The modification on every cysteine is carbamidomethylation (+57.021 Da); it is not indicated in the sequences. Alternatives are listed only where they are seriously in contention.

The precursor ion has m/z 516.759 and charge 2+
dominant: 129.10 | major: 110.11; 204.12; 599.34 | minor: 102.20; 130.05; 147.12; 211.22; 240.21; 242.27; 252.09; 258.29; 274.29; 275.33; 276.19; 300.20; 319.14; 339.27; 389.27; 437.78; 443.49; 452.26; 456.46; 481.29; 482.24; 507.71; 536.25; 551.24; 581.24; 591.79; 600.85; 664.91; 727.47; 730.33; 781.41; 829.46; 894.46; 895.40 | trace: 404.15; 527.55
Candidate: HNSLVYDGK
Certainty: high
Elemental formula: C45H69N13O15 | Monoisotopic mass: 1031.5036 Da | Intensity explained: 45% | Cleavages seen: 6 of 8 | Order not shown by the fragments: H1-N2, S3-L4
Fragment annotation: y1 (147.12), y2 (204.12), y3 (319.14), y4 (482.24), y5 (581.24), y7 (781.41), b2 (252.09), b4 (452.26), b5 (551.24), b5++ (276.19), b7 (829.46), y1-H2O (129.10), precursor-H2O++ (507.71)

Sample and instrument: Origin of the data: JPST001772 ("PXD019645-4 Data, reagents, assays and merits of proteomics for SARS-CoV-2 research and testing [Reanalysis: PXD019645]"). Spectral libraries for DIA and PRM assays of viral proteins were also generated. Digestion protease: trypsin. Data were collected on Orbitrap Fusion Lumos. Expect fragment mass errors of up to 0.5 m/z.